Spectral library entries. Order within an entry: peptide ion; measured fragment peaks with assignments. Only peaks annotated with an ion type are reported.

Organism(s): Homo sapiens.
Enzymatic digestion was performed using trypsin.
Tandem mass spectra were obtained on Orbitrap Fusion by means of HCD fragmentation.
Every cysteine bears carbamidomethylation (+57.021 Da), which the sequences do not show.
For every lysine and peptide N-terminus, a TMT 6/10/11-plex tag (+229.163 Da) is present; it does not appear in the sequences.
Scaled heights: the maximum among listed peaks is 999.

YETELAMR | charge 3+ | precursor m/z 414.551
136.075 47 immonium Y
157.133 45 internal LA-CO
158.092 204 y1-NH3+
175.090 161 internal AM-CO
175.118 733 y1+
185.128 70 internal LA
203.084 103 internal AM
215.139 40 internal EL-CO
230.170 559 cleaved tag
243.135 44 internal EL
289.132 281 y2-NH3+
306.159 351 y2+
360.169 100 y3-NH3+
365.239 272 a1+
377.195 999 y3+
393.233 655 b1+
473.253 70 y4-NH3+
490.279 711 y4+
494.278 273 a2+
522.274 730 b2+
595.332 142 a3+
601.311 169 y5-H2O+
605.312 454 b3-H2O+
619.322 123 y5+
623.321 395 b3+
724.369 170 a4+
734.357 76 b4-H2O+
752.365 279 b4+
Assignment confidence: 0.99

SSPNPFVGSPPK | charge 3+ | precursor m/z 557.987
120.080 49 immonium F
145.060 12 internal GS
157.097 44 internal VG
167.080 14 internal SP-H2O
185.092 19 internal SP
212.102 41 internal PN
217.133 171 internal PF-CO
230.169 214 cleaved tag
245.127 59 internal PF
285.693 135 y3++
317.201 32 b1+
344.198 12 internal PFV
376.276 265 y1+
386.223 15 b2-H2O+
404.232 156 b2+
473.327 386 y2+
570.383 287 y3+
587.336 86 a4+
598.305 22 b4-NH3+
615.327 999 b4+
657.413 56 y4+
696.424 36 y5-H2O+
712.383 20 b5+
714.433 159 y5+
813.498 54 y6+
831.456 63 a6+
859.449 77 b6+
930.520 12 a7+
958.510 14 b7+
Assignment confidence: 0.99